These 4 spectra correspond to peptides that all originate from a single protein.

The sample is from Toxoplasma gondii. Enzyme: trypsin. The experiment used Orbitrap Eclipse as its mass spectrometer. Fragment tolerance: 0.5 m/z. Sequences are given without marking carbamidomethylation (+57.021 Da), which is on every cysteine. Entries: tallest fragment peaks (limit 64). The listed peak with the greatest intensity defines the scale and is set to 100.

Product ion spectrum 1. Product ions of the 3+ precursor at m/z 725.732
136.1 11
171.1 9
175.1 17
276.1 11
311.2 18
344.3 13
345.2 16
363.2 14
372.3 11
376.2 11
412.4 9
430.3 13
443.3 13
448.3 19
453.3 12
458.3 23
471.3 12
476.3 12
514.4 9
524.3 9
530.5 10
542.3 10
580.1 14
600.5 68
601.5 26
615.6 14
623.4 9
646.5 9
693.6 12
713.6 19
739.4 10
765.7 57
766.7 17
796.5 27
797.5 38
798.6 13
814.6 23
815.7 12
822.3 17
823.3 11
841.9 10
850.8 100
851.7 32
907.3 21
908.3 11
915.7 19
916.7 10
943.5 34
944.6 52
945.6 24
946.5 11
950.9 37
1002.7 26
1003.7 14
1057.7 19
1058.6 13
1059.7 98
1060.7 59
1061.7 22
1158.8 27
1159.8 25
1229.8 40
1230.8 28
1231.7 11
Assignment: AGM[+15.9949]SLGLGSGVAVGSTTLPTVKR
Confidence in the match: firm, 99%
Not ruled out: -
Fragment assignments: 175.1 -> y1, 600.5 -> y5, 713.6 -> y6, 814.6 -> y7, 915.7 -> y8, 1002.7 -> y9, 1059.7 -> y10, 530.5 -> y10^2, 1158.8 -> y11, 580.1 -> y11^2, 1229.8 -> y12, 615.6 -> y12^2, 693.6 -> y14^2, 765.7 -> y16^2, 822.3 -> y17^2, 850.8 -> y18^2, 907.3 -> y19^2, 950.9 -> y20^2, 276.1 -> b3, 363.2 -> b4, 476.3 -> b5, 646.5 -> b7, 345.2 -> b4-18, 458.3 -> b5-18, 448.3 -> a5, 601.5 -> y5 isotope, 815.7 -> y7 isotope, 916.7 -> y8 isotope, 1003.7 -> y9 isotope, 1060.7 -> y10 isotope, 1230.8 -> y12 isotope

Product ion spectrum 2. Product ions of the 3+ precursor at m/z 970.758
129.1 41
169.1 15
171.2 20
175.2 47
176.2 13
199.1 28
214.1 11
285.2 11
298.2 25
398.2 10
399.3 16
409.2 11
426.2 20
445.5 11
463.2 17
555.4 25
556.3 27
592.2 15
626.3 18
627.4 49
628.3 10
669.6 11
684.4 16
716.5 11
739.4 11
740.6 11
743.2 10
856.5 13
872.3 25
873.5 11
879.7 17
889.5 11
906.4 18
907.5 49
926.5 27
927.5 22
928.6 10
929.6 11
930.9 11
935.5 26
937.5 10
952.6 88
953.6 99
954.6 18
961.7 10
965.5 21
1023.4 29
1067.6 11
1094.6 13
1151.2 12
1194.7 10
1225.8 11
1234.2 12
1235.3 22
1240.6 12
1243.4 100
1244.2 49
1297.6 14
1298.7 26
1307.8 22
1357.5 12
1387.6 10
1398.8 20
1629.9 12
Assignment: TPVKPSGGPCKGDACTGSSCNSLECQR
Confidence in the match: firm, 99%
Not ruled out: -
Fragment assignments: 175.2 -> y1, 463.2 -> y3, 592.2 -> y4, 906.4 -> y7, 1240.6 -> y10, 1297.6 -> y11, 965.5 -> y17^2, 1194.7 -> y22^2, 1243.4 -> y23^2, 199.1 -> b2, 298.2 -> b3, 426.2 -> b4, 214.1 -> b4^2, 555.4 -> b11^2, 879.7 -> b18^2, 285.2 -> y2-18, 889.5 -> y7-17, 1234.2 -> y23-18^2, 409.2 -> b4-17, 171.2 -> a2, 398.2 -> a4, 953.6 -> a10, 1151.2 -> y21^2 or b23-18^2

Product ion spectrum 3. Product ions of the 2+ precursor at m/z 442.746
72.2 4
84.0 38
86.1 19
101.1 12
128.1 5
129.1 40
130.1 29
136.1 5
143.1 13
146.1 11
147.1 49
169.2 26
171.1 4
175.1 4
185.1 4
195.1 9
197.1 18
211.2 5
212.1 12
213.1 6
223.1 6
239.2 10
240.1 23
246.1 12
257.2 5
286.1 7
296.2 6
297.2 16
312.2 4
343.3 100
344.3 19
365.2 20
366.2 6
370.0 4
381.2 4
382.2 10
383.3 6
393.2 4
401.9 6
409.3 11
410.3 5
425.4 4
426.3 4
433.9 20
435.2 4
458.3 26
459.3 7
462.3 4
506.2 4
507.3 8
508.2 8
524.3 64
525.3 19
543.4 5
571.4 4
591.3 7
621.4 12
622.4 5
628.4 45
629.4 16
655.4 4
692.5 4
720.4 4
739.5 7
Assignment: QQGIDPVK
Confidence in the match: firm, 99%
Not ruled out: -
Fragment assignments: 147.1 -> y1, 246.1 -> y2, 343.3 -> y3, 458.3 -> y4, 571.4 -> y5, 628.4 -> y6, 257.2 -> b2, 129.1 -> y1-18, 739.5 -> y7-17, 239.2 -> b2-18, 240.1 -> b2-17, 296.2 -> b3-18, 297.2 -> b3-17, 409.3 -> b4-18, 524.3 -> b5-18, 621.4 -> b6-18, 720.4 -> b7-18, 101.1 -> a1, 286.1 -> a3, 433.9 -> precursor-18^2, 72.2 -> immonium V, 86.1 -> immonium L/I, 459.3 -> y4 isotope, 629.4 -> y6 isotope

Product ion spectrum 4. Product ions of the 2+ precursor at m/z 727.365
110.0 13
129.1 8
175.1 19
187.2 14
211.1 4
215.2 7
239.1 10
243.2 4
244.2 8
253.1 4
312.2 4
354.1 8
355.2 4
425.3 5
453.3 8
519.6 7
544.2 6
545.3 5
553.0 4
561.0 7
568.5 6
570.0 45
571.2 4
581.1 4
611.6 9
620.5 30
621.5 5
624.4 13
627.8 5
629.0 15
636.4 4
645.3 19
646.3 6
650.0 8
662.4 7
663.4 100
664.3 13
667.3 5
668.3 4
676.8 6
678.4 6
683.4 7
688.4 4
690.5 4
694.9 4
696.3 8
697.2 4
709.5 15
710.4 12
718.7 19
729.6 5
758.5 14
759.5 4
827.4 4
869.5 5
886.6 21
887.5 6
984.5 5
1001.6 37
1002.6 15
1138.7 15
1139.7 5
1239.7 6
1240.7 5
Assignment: TLTHDQITTMHR
Confidence in the match: firm, 99%
Not ruled out: -
Fragment assignments: 175.1 -> y1, 312.2 -> y2, 544.2 -> y4, 645.3 -> y5, 758.5 -> y6, 886.6 -> y7, 1001.6 -> y8, 1138.7 -> y9, 570.0 -> y9^2, 1239.7 -> y10, 620.5 -> y10^2, 215.2 -> b2, 453.3 -> b4, 568.5 -> b5, 696.3 -> b6, 869.5 -> y7-17, 984.5 -> y8-17, 678.4 -> b6-18, 187.2 -> a2, 718.7 -> precursor-18^2, 110.0 -> immonium H, 646.3 -> y5 isotope, 697.2 -> b6 isotope, 759.5 -> y6 isotope, 887.5 -> y7 isotope, 1002.6 -> y8 isotope, 1139.7 -> y9 isotope, 1240.7 -> y10 isotope

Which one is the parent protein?
Rhoptry metalloprotease toxolysin TLN1 (TLN1, S8G9G0).